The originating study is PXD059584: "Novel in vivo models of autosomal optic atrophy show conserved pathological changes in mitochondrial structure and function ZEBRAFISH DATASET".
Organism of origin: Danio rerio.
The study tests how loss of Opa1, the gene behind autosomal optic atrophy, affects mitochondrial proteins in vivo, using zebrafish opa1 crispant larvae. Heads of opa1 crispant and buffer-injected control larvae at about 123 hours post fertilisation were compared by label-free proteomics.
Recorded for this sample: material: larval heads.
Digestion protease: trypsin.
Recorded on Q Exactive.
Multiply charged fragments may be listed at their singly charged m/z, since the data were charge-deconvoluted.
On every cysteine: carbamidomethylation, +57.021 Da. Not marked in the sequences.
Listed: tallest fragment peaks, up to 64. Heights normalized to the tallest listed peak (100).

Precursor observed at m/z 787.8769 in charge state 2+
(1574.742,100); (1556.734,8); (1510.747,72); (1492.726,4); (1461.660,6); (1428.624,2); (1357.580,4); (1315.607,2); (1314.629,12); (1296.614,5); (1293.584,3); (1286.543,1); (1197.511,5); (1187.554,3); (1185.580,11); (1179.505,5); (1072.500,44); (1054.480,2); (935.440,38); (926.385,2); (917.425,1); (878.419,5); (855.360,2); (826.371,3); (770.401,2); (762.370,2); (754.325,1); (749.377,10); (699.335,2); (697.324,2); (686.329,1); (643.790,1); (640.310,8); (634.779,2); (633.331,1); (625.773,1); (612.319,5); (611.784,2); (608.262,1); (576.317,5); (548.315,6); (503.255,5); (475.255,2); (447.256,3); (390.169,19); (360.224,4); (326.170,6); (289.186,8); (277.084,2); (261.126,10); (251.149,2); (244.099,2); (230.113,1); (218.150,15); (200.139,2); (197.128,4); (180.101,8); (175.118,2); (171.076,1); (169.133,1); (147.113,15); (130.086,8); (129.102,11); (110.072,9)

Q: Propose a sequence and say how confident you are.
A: LM(+15.99)ELHGEGGSTSAAAK
Conf.: 0.99
Runners-up: none

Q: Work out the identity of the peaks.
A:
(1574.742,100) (parent); (1556.734,8) (?); (1510.747,72) (?); (1492.726,4) (?); (1461.660,6) (y15); (1428.624,2) (b15); (1357.580,4) (?); (1315.607,2) (?); (1314.629,12) (y14); (1296.614,5) (y14-H2O); (1293.584,3) (?); (1286.543,1) (?); (1197.511,5) (b12-H2O); (1187.554,3) (?); (1185.580,11) (y13); (1179.505,5) (?); (1072.500,44) (y12); (1054.480,2) (y12-H2O); (935.440,38) (y11); (926.385,2) (?); (917.425,1) (y11-H2O); (878.419,5) (y10); (855.360,2) (?); (826.371,3) (b7); (770.401,2) (?); (762.370,2) (?); (754.325,1) (?); (749.377,10) (y9); (699.335,2) (?); (697.324,2) (b6); (686.329,1) (?); (643.790,1) (b13(2+)); (640.310,8) (b5); (634.779,2) (b13-H2O(2+)); (633.331,1) (b6-CH4SO); (625.773,1) (?); (612.319,5) (a5); (611.784,2) (?); (608.262,1) (b12(2+)); (576.317,5) (b5-CH4SO); (548.315,6) (?); (503.255,5) (b4); (475.255,2) (a4); (447.256,3) (y5); (390.169,19) (b3); (360.224,4) (y4); (326.170,6) (b3-CH4SO); (289.186,8) (y3); (277.084,2) (internal M(+15.99)E); (261.126,10) (b2); (251.149,2) (internal LH); (244.099,2) (?); (230.113,1) (internal SAA); (218.150,15) (y2); (200.139,2) (y2-H2O); (197.128,4) (b2-CH4SO); (180.101,8) (?); (175.118,2) (?); (171.076,1) (?); (169.133,1) (?); (147.113,15) (y1); (130.086,8) (y1-NH3); (129.102,11) (y1-H2O); (110.072,9) (immonium H)

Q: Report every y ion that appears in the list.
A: y1, y2, y3, y4, y5, y9, y10, y11, y12, y13, y14 and y15.